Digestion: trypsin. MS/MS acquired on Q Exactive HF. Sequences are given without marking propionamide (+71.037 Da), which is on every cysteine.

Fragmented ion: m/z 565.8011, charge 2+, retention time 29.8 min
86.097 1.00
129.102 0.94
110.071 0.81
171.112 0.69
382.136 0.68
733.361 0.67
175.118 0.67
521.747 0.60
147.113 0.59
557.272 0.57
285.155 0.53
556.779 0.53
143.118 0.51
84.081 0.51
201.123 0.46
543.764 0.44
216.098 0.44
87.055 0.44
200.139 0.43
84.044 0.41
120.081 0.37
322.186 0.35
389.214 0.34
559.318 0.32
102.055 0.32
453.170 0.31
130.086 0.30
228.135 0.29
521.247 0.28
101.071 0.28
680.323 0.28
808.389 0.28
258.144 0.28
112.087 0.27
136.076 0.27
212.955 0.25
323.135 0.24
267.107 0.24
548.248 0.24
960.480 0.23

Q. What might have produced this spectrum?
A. VANLCGINQK
Chance of being right: 99%

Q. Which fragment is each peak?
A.
84.04: imm Q-NH3
84.08: imm K-NH3
86.10: imm L/I
87.06: imm N
101.07: imm Q
129.10: y1-H2O
130.09: y1-NH3
143.12: a2
147.11: y1
171.11: b2
258.14: y2-NH3
285.16: b3
389.21: y3
559.32: y5
733.36: y6

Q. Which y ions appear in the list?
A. y1, y3, y5 and y6.

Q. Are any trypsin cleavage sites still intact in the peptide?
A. No.

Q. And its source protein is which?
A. Protein kinase C (PRKCQ, A0AAA9SST1), residues 295 to 304; the same sequence is also encoded elsewhere (other genes: 1).

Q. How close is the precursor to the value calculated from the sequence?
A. With a calculated m/z of 565.8030, the error comes to -3.3 ppm.